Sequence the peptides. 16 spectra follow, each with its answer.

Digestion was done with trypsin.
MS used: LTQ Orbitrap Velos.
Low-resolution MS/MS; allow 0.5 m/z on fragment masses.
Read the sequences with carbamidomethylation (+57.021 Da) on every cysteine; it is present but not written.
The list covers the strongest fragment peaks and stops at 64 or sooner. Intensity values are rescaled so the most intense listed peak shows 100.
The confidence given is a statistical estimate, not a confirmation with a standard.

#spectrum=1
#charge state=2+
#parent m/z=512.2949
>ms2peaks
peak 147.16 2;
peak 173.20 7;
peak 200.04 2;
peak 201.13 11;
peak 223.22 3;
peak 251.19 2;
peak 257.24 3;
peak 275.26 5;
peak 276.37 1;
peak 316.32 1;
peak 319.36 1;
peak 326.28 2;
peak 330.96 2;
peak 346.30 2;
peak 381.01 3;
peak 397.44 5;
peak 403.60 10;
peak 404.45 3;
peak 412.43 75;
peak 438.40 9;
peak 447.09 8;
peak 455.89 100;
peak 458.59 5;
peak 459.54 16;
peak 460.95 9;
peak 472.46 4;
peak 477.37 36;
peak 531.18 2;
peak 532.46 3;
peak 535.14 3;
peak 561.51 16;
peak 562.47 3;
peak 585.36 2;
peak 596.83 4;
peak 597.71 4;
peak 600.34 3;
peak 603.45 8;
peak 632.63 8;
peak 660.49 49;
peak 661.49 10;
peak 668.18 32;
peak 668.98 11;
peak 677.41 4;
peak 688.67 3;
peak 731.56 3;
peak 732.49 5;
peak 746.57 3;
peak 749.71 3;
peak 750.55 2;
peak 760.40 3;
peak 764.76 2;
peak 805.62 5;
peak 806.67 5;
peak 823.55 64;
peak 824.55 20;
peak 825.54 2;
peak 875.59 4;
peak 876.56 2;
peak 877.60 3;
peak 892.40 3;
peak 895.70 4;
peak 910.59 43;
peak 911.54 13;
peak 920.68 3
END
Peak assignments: y1 147.16; a2 173.20; b2 201.13; y2-H2O 257.24; y2 275.26; y6++ 330.96; b3-H2O 346.30; y7-H2O++ 403.60; y7++ 412.43; y8-H2O++ 447.09; y8++ 455.89; y4-NH3 472.46; y5-H2O 585.36; y5 603.45; y6 660.49; y6 M+1 661.49; b7-H2O 731.56; b7-NH3 732.49; y7-H2O 805.62; y7 823.55; y7 M+1 824.55; b8 877.60; y8 910.59; y8 M+1 911.54
Peptide call: ISYGNTIKK (prob. 99%)
Modifications: none
Calculated monoisotopic mass: 1022.5760 Da
Bonds covered: 6 of 8
Neutral mass: 1022.575 Da

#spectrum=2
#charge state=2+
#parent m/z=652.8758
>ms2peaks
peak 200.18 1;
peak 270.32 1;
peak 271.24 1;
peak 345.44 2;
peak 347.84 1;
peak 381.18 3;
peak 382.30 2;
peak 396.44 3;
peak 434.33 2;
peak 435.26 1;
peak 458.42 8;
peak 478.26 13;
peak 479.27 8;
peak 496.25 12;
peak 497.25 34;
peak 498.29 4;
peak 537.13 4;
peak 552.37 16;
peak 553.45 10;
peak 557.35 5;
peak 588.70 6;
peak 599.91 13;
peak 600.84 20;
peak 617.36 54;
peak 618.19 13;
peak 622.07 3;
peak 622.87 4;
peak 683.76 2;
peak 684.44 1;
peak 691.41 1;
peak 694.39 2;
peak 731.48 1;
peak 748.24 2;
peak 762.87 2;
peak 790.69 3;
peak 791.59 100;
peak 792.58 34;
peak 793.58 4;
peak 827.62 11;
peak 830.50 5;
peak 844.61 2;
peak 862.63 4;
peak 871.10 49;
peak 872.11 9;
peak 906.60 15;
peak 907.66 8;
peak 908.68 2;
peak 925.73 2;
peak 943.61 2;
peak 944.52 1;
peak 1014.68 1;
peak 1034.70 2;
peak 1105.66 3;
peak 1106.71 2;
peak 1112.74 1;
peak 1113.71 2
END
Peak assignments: y3 345.44; b4-H2O 381.18; y7++ 396.44; y4 458.42; b5-H2O 496.25; b5-NH3 497.25; b5-NH3 M+1 498.29; y5 557.35; y7 791.59; y7 M+1 792.58; b8-NH3 830.50; y8 906.60; y8 M+1 907.66; y9 1034.70; y10 1105.66; y10 M+1 1106.71; b11-NH3 1113.71
Peptide call: QAAKDPHVLAVR (prob. 99%)
Modifications: none
Calculated monoisotopic mass: 1303.7361 Da
Bonds covered: 7 of 11
Neutral mass: 1303.737 Da

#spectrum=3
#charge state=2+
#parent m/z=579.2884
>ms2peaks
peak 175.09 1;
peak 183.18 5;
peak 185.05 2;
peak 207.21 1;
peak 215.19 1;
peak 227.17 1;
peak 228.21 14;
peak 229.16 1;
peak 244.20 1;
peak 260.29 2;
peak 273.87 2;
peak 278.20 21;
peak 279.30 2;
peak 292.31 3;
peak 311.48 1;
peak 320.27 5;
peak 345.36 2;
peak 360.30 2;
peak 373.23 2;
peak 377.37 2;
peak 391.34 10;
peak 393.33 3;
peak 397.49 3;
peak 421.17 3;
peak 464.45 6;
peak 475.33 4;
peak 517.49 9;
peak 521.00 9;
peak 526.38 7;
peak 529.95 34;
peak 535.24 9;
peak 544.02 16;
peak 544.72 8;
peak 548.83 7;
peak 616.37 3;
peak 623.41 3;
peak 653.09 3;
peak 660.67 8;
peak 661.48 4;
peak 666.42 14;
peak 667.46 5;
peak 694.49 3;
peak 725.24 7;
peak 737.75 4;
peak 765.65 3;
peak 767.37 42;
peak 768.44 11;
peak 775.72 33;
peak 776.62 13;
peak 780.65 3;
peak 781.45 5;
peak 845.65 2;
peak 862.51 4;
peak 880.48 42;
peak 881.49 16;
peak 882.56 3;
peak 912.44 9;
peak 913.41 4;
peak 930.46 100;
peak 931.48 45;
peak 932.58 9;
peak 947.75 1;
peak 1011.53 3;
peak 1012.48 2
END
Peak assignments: b2 228.21; y2 278.20; b3-H2O 373.23; b3 391.34; y3 393.33; b4-NH3 475.33; y9-H2O++ 521.00; y9++ 529.95; y5 535.24; b5 623.41; y6 666.42; y6 M+1 667.46; b6 694.49; y7 767.37; y7 M+1 768.44; b8-H2O 862.51; b8 880.48; b8 M+1 881.49; y8-H2O 912.44; y8 930.46; y8 M+1 931.48; b9 1011.53; b9 M+1 1012.48
Peptide call: VKYTMAADMK (prob. 99%)
Modifications: none
Calculated monoisotopic mass: 1156.5621 Da
Bonds covered: 9 of 9
Neutral mass: 1156.562 Da

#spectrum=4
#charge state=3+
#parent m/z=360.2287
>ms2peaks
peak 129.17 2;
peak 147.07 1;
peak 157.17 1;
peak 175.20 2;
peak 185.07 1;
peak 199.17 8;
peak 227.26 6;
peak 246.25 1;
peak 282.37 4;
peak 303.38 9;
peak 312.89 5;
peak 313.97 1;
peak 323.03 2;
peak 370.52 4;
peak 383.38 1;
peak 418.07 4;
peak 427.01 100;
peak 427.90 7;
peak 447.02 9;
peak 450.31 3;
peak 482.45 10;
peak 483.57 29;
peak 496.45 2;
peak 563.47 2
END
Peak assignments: a2 199.17; b2 227.26; y5++ 312.89; y6++ 370.52; y7++ 427.01; y8++ 483.57
Peptide call: ILIDKLHAR (prob. 99%)
Modifications: none
Calculated monoisotopic mass: 1077.6659 Da
Bonds covered: 4 of 8
Neutral mass: 1077.664 Da

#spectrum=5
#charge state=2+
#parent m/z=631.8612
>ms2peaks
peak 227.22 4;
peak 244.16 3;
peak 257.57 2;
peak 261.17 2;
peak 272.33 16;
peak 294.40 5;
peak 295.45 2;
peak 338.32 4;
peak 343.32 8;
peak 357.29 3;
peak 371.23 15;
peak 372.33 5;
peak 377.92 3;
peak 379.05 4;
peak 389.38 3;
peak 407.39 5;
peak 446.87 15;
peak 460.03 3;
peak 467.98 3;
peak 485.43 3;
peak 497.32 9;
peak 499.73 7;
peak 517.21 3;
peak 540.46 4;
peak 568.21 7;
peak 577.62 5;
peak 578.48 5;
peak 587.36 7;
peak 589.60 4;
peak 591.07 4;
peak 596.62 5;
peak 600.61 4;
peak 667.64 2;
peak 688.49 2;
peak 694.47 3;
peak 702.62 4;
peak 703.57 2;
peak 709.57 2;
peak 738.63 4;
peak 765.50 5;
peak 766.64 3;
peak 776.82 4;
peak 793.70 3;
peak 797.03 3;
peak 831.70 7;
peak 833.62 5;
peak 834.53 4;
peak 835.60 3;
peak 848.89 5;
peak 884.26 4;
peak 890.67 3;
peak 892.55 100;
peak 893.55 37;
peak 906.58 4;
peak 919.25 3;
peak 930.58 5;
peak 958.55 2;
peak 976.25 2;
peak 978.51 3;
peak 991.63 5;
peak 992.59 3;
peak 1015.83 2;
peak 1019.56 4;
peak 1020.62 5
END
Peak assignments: y2-NH3 227.22; b3 272.33; a4 343.32; y3 357.29; b4 371.23; b4 M+1 372.33; y8++ 446.87; y5 485.43; y8 892.55; y8 M+1 893.55; b9 906.58; b10 1019.56
Peptide call: SALVPYFAGIPK (prob. 99%)
Modifications: none
Calculated monoisotopic mass: 1261.7071 Da
Bonds covered: 5 of 11
Neutral mass: 1261.708 Da

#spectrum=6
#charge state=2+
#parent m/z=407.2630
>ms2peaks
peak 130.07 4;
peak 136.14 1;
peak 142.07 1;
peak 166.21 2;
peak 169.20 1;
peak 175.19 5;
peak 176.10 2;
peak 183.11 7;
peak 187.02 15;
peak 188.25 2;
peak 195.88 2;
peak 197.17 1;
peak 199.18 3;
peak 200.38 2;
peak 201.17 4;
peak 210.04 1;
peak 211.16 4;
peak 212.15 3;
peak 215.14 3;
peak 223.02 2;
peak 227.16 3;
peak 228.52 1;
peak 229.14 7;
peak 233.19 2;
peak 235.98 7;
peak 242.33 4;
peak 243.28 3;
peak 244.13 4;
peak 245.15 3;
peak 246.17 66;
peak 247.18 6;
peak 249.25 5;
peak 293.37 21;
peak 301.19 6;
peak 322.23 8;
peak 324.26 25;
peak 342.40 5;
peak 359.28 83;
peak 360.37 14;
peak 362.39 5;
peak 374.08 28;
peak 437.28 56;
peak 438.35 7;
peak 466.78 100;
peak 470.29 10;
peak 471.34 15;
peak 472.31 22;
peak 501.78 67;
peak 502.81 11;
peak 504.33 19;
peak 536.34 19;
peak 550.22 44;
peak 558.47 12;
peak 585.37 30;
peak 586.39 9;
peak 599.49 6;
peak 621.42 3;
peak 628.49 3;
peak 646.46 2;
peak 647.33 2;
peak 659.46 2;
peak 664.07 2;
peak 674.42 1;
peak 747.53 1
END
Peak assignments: y1 175.19; a2 201.17; b2-H2O 211.16; y2 246.17; y5++ 293.37; b3-H2O 324.26; y3 359.28; y3 M+1 360.37; b4-H2O 437.28; b4-H2O M+1 438.35; y4 472.31; y5 585.37; y5 M+1 586.39; b6-H2O 621.42
Peptide call: EVLLLAR (prob. 99%)
Modifications: none
Calculated monoisotopic mass: 812.5120 Da
Bonds covered: 5 of 6
Neutral mass: 812.511 Da

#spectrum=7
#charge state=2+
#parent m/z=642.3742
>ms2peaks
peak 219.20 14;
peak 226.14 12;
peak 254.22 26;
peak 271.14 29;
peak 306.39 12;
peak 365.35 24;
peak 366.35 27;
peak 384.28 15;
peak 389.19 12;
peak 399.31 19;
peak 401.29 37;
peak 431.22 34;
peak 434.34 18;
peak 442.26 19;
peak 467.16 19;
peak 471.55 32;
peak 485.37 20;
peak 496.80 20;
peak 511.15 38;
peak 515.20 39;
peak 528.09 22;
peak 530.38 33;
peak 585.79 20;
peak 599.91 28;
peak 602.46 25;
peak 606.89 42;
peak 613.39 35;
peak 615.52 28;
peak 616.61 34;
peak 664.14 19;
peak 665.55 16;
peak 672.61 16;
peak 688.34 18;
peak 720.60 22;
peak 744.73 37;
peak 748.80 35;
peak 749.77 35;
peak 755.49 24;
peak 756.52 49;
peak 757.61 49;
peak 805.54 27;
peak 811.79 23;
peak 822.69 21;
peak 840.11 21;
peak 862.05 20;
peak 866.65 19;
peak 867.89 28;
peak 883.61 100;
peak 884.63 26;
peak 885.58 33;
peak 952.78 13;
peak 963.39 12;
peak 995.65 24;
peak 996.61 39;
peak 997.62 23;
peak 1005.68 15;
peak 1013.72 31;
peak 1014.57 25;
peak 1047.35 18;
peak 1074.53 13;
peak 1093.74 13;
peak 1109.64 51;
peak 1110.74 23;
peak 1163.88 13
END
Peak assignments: b2-NH3 254.22; b2 271.14; y3-NH3 384.28; b3 399.31; y3 401.29; y4 530.38; y6 756.52; b7 883.61; b7 M+1 884.63; y7 885.58; y8-H2O 995.65; b8 996.61; b8 M+1 997.62; y8 1013.72; y8 M+1 1014.57; b9 1109.64; b9 M+1 1110.74
Peptide call: NRQELLELLR (prob. 99%)
Modifications: none
Calculated monoisotopic mass: 1282.7357 Da
Bonds covered: 7 of 9
Neutral mass: 1282.734 Da

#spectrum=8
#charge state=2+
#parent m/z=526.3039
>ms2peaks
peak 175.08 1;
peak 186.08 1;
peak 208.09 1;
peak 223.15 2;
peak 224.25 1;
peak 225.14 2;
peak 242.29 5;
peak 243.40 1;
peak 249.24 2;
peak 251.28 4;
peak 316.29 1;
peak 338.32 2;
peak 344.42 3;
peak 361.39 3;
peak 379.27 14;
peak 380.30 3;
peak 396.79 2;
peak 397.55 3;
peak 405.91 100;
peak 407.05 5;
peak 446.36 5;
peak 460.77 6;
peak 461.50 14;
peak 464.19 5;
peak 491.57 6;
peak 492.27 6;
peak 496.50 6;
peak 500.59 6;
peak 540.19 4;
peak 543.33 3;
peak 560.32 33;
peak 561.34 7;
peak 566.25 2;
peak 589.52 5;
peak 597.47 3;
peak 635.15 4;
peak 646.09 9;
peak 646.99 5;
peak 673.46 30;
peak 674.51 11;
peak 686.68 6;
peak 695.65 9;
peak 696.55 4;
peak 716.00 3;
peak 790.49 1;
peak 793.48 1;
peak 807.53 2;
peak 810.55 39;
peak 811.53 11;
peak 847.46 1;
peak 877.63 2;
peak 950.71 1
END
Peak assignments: b2-NH3 225.14; b2 242.29; b3-H2O 361.39; b3 379.27; b3 M+1 380.30; y7++ 405.91; y4 446.36; b4 492.27; y5-NH3 543.33; y5 560.32; y5 M+1 561.34; y6 673.46; y6 M+1 674.51; y7 810.55; y7 M+1 811.53; b8 877.63
Peptide call: LQHINGTIR (prob. 99%)
Modifications: none
Calculated monoisotopic mass: 1050.5934 Da
Bonds covered: 5 of 8
Neutral mass: 1050.593 Da

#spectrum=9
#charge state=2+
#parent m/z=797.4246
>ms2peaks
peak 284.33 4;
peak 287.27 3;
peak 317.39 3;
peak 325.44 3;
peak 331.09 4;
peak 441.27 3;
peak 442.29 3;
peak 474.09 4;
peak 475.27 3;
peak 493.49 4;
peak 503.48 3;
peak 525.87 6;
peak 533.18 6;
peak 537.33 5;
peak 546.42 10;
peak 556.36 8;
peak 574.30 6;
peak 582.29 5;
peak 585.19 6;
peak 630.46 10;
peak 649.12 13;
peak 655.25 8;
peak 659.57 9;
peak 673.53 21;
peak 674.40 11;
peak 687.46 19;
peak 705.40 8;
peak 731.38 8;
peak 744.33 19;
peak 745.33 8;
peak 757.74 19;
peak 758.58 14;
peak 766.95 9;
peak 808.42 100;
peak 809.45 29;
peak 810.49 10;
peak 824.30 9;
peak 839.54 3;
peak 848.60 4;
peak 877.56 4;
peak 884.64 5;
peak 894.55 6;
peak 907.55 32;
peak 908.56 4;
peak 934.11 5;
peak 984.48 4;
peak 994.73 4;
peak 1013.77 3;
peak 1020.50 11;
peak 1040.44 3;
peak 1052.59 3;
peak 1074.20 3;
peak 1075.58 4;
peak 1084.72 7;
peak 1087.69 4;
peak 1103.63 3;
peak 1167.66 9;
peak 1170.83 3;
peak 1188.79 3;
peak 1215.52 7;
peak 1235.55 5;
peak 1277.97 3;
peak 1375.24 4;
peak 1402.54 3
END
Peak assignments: a5 546.42; b5-H2O 556.36; b5 574.30; y11++ 649.12; a6 659.57; b6 687.46; y12++ 705.40; y7 808.42; y7 M+1 809.45; y8 907.55; y8 M+1 908.56; y9 1020.50; y10 1167.66
Peptide call: ALLEFLVPPSYHHA (prob. 90%)
Modifications: none
Calculated monoisotopic mass: 1592.8351 Da
Bonds covered: 6 of 13
Neutral mass: 1592.835 Da

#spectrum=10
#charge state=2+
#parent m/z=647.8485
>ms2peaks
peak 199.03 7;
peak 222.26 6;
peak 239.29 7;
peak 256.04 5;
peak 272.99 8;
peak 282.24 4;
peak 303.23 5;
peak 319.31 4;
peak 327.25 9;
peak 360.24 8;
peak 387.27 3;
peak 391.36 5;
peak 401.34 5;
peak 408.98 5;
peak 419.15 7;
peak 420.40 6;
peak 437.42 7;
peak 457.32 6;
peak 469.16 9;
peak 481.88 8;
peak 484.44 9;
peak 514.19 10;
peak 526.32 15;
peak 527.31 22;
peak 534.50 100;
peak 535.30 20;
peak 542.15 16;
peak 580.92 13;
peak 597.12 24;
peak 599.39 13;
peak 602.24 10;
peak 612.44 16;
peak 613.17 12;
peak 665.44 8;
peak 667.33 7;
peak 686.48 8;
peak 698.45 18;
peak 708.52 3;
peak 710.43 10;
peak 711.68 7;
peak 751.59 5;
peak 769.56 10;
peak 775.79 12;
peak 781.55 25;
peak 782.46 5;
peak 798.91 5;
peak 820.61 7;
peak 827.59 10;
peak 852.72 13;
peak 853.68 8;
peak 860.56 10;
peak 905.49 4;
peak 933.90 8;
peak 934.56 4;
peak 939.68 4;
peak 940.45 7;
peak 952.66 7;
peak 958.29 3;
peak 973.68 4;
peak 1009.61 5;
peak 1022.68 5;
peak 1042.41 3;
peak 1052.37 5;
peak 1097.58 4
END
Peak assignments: b3-NH3 256.04; b3 272.99; b4-NH3 327.25; y7++ 391.36; y3 469.16; b6 514.19; y4 526.32; y5 597.12; b8 698.45; y6 710.43; b9-H2O 751.59; b9 769.56; y7 781.55; y7 M+1 782.46; y8 852.72; y8 M+1 853.68; y9-NH3 934.56; b11 973.68; y10 1022.68
Peptide call: SGQAVAALAGFFR (prob. 99%)
Modifications: none
Calculated monoisotopic mass: 1293.6830 Da
Bonds covered: 8 of 12
Neutral mass: 1293.682 Da

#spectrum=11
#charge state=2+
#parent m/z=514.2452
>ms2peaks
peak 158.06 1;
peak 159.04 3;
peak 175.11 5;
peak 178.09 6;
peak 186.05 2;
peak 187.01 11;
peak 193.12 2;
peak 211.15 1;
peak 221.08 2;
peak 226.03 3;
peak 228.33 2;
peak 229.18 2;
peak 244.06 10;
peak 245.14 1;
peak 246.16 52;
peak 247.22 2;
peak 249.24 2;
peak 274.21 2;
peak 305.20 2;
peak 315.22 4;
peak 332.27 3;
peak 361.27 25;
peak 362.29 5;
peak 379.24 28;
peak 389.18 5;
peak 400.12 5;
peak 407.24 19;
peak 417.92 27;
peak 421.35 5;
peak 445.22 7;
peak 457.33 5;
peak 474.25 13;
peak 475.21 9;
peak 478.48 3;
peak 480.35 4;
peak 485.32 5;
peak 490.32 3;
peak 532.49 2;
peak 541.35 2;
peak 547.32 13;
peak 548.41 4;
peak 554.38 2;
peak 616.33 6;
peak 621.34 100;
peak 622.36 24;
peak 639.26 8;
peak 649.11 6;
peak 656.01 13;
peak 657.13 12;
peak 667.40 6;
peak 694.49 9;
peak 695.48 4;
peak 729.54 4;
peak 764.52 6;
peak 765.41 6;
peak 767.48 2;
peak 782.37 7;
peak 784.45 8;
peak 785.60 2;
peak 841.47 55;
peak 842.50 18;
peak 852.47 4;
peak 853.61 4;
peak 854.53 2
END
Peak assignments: a2 159.04; y1 175.11; b2 187.01; b3-H2O 226.03; b3 244.06; y2 246.16; y3 361.27; y3 M+1 362.29; a4 379.24; b4-H2O 389.18; b4 407.24; y7++ 421.35; y4-H2O 490.32; y5 621.34; y5 M+1 622.36; b6 667.40; y6-NH3 767.48; b7 782.37; y6 784.45; y6 M+1 785.60; y7 841.47; y7 M+1 842.50
Peptide call: GEGYLFDAR (prob. 95%); else GEGYFLDAR (prob. 5%)
Two adjacent residues could be the other way round.
Modifications: none
Calculated monoisotopic mass: 1026.4771 Da
Bonds covered: 6 of 8
Neutral mass: 1026.476 Da

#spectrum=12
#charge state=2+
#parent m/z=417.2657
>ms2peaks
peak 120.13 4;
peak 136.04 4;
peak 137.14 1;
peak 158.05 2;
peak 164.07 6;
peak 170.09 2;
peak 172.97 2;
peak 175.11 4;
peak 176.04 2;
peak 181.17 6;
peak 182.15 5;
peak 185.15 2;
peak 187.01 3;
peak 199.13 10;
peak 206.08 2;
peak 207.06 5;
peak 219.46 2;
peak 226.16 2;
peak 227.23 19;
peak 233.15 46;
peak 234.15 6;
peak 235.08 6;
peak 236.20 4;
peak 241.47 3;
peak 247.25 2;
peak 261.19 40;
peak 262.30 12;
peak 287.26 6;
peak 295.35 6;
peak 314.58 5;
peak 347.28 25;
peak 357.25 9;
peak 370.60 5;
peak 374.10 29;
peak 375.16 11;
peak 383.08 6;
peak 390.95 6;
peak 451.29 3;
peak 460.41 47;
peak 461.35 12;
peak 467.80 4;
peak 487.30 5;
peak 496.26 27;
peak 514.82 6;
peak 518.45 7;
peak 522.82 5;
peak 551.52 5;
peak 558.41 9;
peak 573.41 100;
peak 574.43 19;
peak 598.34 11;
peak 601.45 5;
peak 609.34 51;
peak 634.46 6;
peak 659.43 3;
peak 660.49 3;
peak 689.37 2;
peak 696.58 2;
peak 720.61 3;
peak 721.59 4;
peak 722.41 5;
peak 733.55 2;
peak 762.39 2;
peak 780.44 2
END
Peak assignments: imm F 120.13; y1 175.11; a2 233.15; b2 261.19; y5++ 287.26; y3 347.28; b3-NH3 357.25; b3 374.10; b3 M+1 375.16; y4 460.41; y4 M+1 461.35; b4 487.30; b5 558.41; y5 573.41; y5 M+1 574.43; b6 659.43; y6 720.61
Peptide call: LFIIATR (prob. 99%)
Modifications: none
Calculated monoisotopic mass: 832.5171 Da
Bonds covered: 6 of 6
Neutral mass: 832.517 Da

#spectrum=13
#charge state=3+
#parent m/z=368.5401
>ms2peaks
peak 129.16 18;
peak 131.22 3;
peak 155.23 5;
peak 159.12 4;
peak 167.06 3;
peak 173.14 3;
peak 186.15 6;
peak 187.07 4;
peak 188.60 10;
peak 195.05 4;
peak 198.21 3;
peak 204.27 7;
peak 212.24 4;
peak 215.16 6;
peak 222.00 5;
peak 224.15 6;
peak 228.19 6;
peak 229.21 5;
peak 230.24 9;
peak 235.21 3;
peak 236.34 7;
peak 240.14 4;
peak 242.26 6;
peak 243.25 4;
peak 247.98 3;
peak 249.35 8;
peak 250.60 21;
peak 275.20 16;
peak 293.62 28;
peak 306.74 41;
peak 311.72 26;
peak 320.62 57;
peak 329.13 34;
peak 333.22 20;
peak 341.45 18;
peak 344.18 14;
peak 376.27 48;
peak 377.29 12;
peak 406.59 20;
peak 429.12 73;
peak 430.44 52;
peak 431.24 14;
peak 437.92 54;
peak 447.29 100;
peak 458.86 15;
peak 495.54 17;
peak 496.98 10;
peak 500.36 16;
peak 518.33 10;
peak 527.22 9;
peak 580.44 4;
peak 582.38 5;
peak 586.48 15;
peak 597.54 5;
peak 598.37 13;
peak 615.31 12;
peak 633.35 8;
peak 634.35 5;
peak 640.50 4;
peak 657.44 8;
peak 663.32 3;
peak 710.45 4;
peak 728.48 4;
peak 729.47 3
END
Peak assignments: y1-H2O 129.16; y4++ 188.60; y2 204.27; b2-H2O 212.24; y5++ 224.15; b2 230.24; y3 275.20; b5++ 293.62; b6++ 329.13; y4 376.27; y4 M+1 377.29; y9++ 437.92; y5 447.29; y6 518.33; b5 586.48; y7 633.35; b6 657.44; b7 728.48
Peptide call: TKLQDAATAGK (prob. 99%)
Modifications: none
Calculated monoisotopic mass: 1102.5982 Da
Bonds covered: 7 of 10
Neutral mass: 1102.598 Da

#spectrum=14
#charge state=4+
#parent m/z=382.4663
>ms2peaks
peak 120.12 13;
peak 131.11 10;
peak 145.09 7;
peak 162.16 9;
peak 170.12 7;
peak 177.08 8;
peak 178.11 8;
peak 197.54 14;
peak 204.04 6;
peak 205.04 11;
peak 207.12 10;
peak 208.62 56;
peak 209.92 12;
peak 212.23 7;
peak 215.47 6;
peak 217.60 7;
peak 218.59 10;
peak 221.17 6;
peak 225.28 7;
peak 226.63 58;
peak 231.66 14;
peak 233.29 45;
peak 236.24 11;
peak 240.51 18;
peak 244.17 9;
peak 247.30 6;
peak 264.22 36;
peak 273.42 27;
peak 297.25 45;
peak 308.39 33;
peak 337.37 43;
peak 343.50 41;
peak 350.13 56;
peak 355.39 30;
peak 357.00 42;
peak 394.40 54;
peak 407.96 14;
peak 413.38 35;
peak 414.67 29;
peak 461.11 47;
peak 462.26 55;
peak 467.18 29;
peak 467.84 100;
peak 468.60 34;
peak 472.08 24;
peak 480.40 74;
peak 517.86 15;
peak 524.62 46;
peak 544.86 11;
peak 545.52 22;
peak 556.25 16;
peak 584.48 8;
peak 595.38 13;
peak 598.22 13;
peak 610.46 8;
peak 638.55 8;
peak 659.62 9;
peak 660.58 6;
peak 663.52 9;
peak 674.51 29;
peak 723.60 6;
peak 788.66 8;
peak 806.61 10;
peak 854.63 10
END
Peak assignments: imm F 120.12; y4++ 273.42; b5++ 297.25; b3 343.50; y8+++ 350.13; y6++ 394.40; b11+++ 461.11; y7++ 467.84; b4 480.40; y8++ 524.62; y4 545.52; y5 674.51
Peptide call: RADHIFIEELRK (prob. 99%)
Modifications: none
Calculated monoisotopic mass: 1525.8365 Da
Bonds covered: 7 of 11
Neutral mass: 1525.836 Da

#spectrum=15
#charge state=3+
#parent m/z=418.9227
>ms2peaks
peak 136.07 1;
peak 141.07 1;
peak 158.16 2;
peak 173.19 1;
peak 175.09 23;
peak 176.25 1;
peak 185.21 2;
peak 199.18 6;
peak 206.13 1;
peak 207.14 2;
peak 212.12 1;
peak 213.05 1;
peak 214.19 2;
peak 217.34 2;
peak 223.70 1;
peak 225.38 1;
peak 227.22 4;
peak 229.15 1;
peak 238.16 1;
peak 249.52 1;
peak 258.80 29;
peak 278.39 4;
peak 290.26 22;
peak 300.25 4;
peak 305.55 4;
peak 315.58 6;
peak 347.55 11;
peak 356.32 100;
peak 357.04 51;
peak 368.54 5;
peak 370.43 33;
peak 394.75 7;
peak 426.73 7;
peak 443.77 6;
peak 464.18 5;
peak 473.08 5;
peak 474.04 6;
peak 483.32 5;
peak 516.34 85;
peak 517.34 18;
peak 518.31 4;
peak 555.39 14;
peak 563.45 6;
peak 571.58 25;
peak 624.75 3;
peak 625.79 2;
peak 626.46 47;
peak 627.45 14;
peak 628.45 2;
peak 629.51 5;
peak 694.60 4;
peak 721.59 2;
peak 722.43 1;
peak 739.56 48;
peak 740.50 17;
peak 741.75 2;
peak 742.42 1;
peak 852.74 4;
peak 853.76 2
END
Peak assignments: y1 175.09; y4++ 258.80; b5++ 278.39; y2 290.26; b7++ 370.43; b9++ 483.32; y4 516.34; y4 M+1 517.34; b5 555.39; y10++ 571.58; b6 626.46; b6 M+1 627.45; y5 629.51; b7 739.56; b7 M+1 740.50; b8 852.74; b8 M+1 853.76
Peptide call: IGRIDAILIDR (prob. 99%)
Modifications: none
Calculated monoisotopic mass: 1253.7456 Da
Bonds covered: 7 of 10
Neutral mass: 1253.746 Da

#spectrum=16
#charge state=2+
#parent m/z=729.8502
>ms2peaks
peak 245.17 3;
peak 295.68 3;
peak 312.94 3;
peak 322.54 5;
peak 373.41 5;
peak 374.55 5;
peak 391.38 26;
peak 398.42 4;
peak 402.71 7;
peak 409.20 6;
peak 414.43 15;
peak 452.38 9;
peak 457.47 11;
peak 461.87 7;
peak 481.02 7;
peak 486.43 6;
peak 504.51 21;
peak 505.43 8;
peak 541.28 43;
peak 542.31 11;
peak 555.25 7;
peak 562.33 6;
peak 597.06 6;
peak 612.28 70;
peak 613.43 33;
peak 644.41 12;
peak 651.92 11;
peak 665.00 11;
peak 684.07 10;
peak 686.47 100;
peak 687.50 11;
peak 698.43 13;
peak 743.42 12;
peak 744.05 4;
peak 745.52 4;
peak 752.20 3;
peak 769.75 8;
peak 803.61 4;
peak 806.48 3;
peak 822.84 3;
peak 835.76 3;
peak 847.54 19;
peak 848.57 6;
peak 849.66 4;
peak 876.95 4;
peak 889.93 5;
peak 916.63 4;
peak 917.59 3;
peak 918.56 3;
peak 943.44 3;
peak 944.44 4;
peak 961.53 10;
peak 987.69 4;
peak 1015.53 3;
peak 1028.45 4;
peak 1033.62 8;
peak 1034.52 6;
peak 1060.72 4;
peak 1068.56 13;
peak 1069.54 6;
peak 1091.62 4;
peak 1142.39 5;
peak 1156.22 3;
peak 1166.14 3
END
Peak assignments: y3-H2O 373.41; y3 391.38; b4-NH3 409.20; y4-H2O 486.43; y4 504.51; y4 M+1 505.43; b5 541.28; b5 M+1 542.31; b6 612.28; b6 M+1 613.43; y6-H2O 698.43; b7 743.42; y7 847.54; y7 M+1 848.57; y8 918.56; y9-H2O 1015.53; y9 1033.62; y9 M+1 1034.52; b10 1068.56; b10 M+1 1069.54
Peptide call: [-17.0265]-QNSIDAMPDLPFK (prob. 99%)
Modifications: cyclisation to pyroglutamate on the N-terminus
Calculated monoisotopic mass: 1457.6861 Da
Bonds covered: 6 of 12
Neutral mass: 1457.686 Da